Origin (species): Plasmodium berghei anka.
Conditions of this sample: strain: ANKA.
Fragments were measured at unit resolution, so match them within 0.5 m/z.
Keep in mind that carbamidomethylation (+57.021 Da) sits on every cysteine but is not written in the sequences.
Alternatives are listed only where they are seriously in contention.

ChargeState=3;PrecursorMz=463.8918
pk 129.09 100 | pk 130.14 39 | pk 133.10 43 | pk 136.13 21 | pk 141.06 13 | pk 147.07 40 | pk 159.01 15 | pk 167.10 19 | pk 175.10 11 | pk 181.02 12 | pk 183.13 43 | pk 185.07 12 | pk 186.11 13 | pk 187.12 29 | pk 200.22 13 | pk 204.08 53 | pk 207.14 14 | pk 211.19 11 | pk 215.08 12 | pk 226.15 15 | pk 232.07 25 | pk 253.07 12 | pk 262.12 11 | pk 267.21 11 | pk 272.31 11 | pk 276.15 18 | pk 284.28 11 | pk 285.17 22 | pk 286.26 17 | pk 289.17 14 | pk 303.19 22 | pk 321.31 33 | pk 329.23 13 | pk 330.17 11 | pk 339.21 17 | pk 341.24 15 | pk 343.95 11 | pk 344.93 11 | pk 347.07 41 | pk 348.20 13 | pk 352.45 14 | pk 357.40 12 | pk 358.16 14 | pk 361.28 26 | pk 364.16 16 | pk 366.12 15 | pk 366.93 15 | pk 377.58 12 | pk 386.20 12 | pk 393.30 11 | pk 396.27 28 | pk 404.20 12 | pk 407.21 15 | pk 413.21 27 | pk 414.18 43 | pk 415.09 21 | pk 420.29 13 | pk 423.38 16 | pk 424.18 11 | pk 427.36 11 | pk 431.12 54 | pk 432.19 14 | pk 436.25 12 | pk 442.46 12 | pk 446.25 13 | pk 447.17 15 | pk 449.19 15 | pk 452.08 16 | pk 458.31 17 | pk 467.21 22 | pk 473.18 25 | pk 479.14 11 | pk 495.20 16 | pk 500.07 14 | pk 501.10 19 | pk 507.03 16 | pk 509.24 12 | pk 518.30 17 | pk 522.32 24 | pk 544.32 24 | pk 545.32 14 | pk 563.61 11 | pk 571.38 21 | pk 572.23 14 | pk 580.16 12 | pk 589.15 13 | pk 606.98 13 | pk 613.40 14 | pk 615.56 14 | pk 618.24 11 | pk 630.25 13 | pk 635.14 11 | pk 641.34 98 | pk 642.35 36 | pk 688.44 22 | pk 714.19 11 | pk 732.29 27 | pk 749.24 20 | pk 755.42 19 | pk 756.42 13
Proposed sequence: CADCKNPIQGVK 0.99
Modified residues: only the fixed ones; Error: -0.3 ppm; Share of listed intensity explained: 39%; Bond coverage: 9 of 11; Stretches of unproven order: C1-A2, G10-V11
Matched peaks:
y1-H2O	129.09
a1	133.10
y1	147.07
a2	204.08
b2	232.07
y3-H2O	285.17
y3	303.19
y6(2+)	321.31
b3	347.07
y4-H2O	413.21
y4-NH3	414.18
y4	431.12
y4+i	432.19
y8(2+)	442.46
b4	507.03
y9(2+)	522.32
y5	544.32
b5	635.14
y6	641.34
y6+i	642.35
b6	749.24
y7	755.42